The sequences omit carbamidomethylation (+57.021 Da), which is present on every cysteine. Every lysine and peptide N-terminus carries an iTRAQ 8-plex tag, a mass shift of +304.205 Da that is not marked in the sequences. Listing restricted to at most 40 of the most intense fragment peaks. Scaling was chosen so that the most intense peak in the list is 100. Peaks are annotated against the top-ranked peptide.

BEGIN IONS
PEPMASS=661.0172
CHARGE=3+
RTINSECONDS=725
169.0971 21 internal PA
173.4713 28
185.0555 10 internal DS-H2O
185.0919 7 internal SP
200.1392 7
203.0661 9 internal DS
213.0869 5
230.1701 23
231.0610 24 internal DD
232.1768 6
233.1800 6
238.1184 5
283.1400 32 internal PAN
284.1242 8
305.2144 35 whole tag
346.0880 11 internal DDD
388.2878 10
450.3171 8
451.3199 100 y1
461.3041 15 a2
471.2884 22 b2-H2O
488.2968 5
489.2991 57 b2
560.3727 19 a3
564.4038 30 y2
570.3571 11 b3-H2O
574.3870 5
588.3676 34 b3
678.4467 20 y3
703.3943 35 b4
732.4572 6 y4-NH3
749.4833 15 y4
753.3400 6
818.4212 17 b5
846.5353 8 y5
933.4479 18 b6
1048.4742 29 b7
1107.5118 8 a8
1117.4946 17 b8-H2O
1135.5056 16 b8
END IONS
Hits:
- PSVDDDDSPANIK 99%
Modifications: only the fixed ones; Error: +1.8 ppm; Backbone bonds with an ion: 11 of 12; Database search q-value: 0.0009; Taxon: Saccharomyces cerevisiae; Precursor neutral mass: 1980.030 Da

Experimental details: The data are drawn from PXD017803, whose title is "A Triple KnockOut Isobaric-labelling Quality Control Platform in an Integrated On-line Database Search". Material from Saccharomyces cerevisiae was analysed. Digestion enzyme: trypsin. Fragmentation was done with HCD.